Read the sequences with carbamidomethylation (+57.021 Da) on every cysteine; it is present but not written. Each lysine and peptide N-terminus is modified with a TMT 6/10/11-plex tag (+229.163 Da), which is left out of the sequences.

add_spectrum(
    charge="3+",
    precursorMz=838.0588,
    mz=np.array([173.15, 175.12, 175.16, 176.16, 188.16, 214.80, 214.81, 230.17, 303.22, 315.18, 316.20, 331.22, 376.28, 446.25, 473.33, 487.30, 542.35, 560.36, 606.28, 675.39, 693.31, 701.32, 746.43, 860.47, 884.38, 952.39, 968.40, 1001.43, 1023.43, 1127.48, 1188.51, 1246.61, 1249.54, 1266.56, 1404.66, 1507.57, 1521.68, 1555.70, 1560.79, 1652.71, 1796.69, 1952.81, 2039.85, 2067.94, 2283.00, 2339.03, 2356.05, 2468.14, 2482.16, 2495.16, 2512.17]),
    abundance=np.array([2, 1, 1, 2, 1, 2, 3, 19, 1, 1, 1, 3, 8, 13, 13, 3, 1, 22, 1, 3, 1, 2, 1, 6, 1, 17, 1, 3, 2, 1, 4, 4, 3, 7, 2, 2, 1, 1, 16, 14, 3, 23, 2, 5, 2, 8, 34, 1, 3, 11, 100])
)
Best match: TDCSSGDASRPSSDNADSPK (prob. 0.99)
Chemical formula: C93[13C]8H164N28[15N]2O42S | Monoisotopic mass: 2511.1549 Da | Precursor error: -0.1 ppm | Intensity explained: 74% | Bonds covered: 13 of 19 | From protein: Rho guanine nucleotide exchange factor 12 (ARHGEF12, Q9NZN5) | Organism: Homo sapiens | Precursor neutral mass: 2511.155 Da
Annotation:
mz,ion
376.28,y1
473.33,y2
560.36,y3
675.39,y4
746.43,y5
860.47,y6
1246.61,y10
1560.79,y13
331.22,b1
446.25,b2
606.28,b3
693.31,b4
952.39,b7
1023.43,b8
1266.56,b10
1652.71,b14
1952.81,b17
2039.85,b18
542.35,y3-H2O
1249.54,b10-NH3
968.40,b17-NH3++
303.22,a1
2512.17,p
315.18,ASR internal
230.17,intact tag

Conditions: Sampled organism(s): Homo sapiens. The digest was prepared with trypsin. Instrument used: Q Exactive HF-X. Multiply charged fragments may be listed at their singly charged m/z, since the data were charge-deconvoluted.